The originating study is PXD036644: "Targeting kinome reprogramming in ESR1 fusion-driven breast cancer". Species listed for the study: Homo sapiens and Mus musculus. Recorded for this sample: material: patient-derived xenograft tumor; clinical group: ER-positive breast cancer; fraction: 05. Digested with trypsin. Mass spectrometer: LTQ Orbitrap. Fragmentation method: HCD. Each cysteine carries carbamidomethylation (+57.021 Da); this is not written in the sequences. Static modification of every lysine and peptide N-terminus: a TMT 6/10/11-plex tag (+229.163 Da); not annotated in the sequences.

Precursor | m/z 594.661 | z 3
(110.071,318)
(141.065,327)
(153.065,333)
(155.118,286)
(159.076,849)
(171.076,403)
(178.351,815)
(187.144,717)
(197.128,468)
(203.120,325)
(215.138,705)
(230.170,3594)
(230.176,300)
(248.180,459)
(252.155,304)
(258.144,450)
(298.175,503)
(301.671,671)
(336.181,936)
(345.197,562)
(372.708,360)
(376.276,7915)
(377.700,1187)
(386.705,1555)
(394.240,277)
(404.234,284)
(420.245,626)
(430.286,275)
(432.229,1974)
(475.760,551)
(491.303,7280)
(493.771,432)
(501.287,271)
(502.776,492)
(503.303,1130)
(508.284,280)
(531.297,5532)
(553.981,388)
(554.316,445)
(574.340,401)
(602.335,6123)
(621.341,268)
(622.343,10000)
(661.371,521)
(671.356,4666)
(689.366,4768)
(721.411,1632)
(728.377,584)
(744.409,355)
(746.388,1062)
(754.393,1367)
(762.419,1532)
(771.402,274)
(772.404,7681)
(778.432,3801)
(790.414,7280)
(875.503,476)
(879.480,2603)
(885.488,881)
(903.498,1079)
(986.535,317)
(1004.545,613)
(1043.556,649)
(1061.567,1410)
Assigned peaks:
* 376.276 = y1 +K
* 491.303 = y2 +D
* 622.343 = y3 +M
* 721.411 = y4 +V
* 778.432 = y5 +G
* 879.480 = y6 +T
* 345.197 = b1 +D
* 432.229 = b2 +S
* 531.297 = b3 +V
* 602.335 = b4 +A
* 689.366 = b5 +S
* 790.414 = b6 +T
* 903.498 = b7 +I
* 1004.545 = b8 +T
* 1061.567 = b9 +G
* 671.356 = b5-H2O
* 772.404 = b6-H2O
* 885.488 = b7-H2O
* 986.535 = b8-H2O
* 1043.556 = b9-H2O
* 404.234 = a2
* 503.303 = a3
* 574.340 = a4
* 661.371 = a5
* 762.419 = a6
* 875.503 = a7
* 141.065 = int(AS-H2O)
* 159.076 = int(AS)
* 187.144 = int(TI-CO)
* 197.128 = int(TI-H2O)
* 215.138 = int(TI)
* 258.144 = int(SVA)
* 230.170 = cleaved tag
Proposed sequence: DSVASTITGVMDK - 0.99
Theoretical neutral mass: 1780.9646 Da | Matched intensity: 84% | Bond coverage: 12 of 12 | Protein match: Perilipin-2 (PLIN2, Q99541) | Position in protein: 128-140 | Order taken from the database: none